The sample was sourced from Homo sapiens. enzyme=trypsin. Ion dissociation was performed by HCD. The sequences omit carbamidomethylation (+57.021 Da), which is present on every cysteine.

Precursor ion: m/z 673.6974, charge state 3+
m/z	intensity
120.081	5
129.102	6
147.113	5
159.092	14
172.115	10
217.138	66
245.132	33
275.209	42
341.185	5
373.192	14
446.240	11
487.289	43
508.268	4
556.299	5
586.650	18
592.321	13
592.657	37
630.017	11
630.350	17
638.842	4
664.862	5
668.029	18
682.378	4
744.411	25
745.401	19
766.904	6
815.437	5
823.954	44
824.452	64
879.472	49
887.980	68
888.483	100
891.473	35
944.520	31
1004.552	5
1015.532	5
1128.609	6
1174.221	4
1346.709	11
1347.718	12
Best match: MLQGNLKETLFAWPDKK (0.99)
Modified residues: none
Calculated monoisotopic mass: 2018.0659 Da
Mass error: +2.2 ppm
Explained intensity: 89%
Backbone bonds with an ion: 11 of 16
From protein: Cysteine dioxygenase type 1 (CDO1, Q16878)
Taxon: Homo sapiens
Neutral mass: 2018.070 Da
Fragment assignments:
m/z 147.113: y1
m/z 275.209: y2
m/z 487.289: y4
m/z 744.411: y6
m/z 891.473: y7
m/z 446.240: y7^2
m/z 1004.552: y8
m/z 823.954: y14^2
m/z 887.980: y15^2
m/z 592.321: y15^3
m/z 944.520: y16^2
m/z 630.017: y16^3
m/z 245.132: b2
m/z 373.192: b3
m/z 1015.532: b9
m/z 508.268: b9^2
m/z 1128.609: b10
m/z 1346.709: b12
m/z 766.904: b13^2
m/z 815.437: b14^2
m/z 129.102: y1-H2O
m/z 879.472: y15-NH3^2
m/z 556.299: b10-NH3^2
m/z 664.862: b12-H2O^2
m/z 217.138: a2
m/z 668.029: p-NH3^3
m/z 341.185: internal PDK
m/z 120.081: imm F
m/z 159.092: imm W
m/z 630.350: y16^3 13C
m/z 824.452: y14^2 13C
m/z 888.483: y15^2 13C
m/z 1347.718: b12 13C